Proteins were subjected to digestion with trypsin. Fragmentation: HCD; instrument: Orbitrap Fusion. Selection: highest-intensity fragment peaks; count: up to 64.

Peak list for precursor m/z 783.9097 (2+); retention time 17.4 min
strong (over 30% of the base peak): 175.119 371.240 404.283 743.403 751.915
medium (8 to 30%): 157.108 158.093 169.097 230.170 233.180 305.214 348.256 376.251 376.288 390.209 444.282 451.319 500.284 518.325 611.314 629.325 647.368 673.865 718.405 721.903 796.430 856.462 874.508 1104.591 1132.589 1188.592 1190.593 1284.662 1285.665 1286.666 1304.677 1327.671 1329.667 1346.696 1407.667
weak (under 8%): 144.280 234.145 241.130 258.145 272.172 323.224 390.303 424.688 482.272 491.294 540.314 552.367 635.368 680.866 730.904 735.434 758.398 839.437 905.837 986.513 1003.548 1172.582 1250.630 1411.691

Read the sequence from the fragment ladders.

Charge 2+ and m/z 783.9097 put the neutral mass of the precursor at 1565.805 Da.

b series, N-terminal residue first, counted from a proton (1.007):
b1 404.283: +403.276 = V with the terminal +304.21
b2 518.325: +114.042 = N
b3 647.368: +129.043 = E
b4 718.405: +71.037 = A
b5 874.508: +156.103 = R
b6 1003.548: +129.040 = E
b7 1132.589: +129.041 = E
Remaining mass between the last b ion and MH+ - H2O: 416.21 = unidentified residues

So far the sequence reads [+304.2071]-VNEAREE[416.21], with masses in place of the unread parts.

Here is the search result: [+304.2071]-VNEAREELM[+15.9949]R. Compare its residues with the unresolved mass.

LM[+15.9949]R weighs 416.221, for the gap of 416.21.
Its calculated mass is 1565.816 Da, and the precursor gives 1565.805.

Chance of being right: 90%
Peak assignments:
- y1-H2O, 157.108
- y1-NH3, 158.093
- y1, 175.119
- intact tag, 305.214
- y3-CH4SO, 371.240
- a1, 376.288
- b1, 404.283
- y4-CH4SO, 500.284
- b2, 518.325
- y5-CH4SO, 629.325
- b3, 647.368
- b4, 718.405
- p-CH4SO++, 751.915
- y7-CH4SO, 856.462
- b5, 874.508
- b6-NH3, 986.513
- b6, 1003.548
- a7, 1104.591
- b7, 1132.589